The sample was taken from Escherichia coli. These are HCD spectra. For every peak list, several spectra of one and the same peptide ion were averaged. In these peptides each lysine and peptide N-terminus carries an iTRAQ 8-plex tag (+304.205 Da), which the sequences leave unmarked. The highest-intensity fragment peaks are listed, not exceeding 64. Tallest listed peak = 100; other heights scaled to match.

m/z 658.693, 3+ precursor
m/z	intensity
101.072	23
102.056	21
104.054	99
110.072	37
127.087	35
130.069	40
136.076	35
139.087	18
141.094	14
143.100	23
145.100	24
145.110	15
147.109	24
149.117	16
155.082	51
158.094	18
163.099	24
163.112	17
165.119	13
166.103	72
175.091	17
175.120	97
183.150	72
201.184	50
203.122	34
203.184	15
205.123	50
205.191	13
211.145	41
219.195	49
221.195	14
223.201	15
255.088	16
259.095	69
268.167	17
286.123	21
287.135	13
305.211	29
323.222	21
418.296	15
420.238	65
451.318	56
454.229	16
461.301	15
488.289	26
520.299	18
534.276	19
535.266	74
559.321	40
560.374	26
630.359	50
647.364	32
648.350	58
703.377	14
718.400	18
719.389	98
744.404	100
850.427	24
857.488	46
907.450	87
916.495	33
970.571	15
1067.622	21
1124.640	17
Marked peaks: 102.06 E immonium; 104.05 M immonium; 127.09 internal GP-CO; 155.08 internal GP; 158.09 y1-NH3+; 175.12 y1+; 183.15 internal PL-CO; 211.15 internal PL; 268.17 internal GPL; 286.12 internal MGP; 287.14 y2-NH3+; 305.21 cleaved tag; 420.24 b1+; 488.29 y4+; 535.27 b2+; 559.32 y5+; 630.36 y6+; 648.35 b3+; 719.39 b4+; 744.40 y7+; 850.43 b5+; 857.49 y8+; 907.45 b6+; 970.57 y9+; 1067.62 y10+; 1124.64 y11+
Best hit: N(deam)DIAMGPLINAAALER
Match confidence: 99%
Mods: deamidation on N1 | Molecular formula: C78[13C]7H144N23[15N]O27S | Explained intensity: 55% | Bonds covered: 13 of 15 | Protein: Lactaldehyde dehydrogenase (aldA, P25553) | Position in protein: 321-336 | Protein's organism: Escherichia coli | Residues whose order the peaks leave open: A13-E15